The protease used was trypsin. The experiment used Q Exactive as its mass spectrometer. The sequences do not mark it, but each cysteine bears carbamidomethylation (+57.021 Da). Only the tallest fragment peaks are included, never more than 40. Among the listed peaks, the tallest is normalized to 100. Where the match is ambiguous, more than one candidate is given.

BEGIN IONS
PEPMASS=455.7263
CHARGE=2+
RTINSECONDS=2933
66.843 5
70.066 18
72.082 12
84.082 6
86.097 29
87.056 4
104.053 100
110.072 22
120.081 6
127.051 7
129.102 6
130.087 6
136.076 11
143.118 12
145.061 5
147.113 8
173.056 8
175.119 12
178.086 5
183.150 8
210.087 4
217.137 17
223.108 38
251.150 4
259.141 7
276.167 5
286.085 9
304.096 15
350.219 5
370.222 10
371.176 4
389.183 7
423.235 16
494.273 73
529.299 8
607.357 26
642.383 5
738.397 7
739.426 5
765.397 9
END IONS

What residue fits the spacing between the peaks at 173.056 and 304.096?
The gap equals 131.040 and corresponds to methionine (M), which has a residue mass of 131.040.

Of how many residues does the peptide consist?
Residue count: 8.

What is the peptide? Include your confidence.
GDMIAFTR
Est. probability: 0.99
Lower-ranked matches: n/a

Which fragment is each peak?
175.12 is y1, 276.17 is y2, 423.24 is y3, 494.27 is y4, 607.36 is y5, 738.40 is y6, 173.06 is b2, 304.10 is b3, 259.14 is y2-NH3, 286.09 is b3-H2O, 145.06 is a2, 86.10 is L/I immonium, 104.05 is M immonium, 120.08 is F immonium

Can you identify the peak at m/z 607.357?
m/z 607.357, ion y5, the last 5 residues (IAFTR), charge 1+.

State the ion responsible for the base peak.
m/z 104.053 is assigned as M immonium, that is, the immonium ion of methionine.

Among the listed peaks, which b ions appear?
b2 and b3.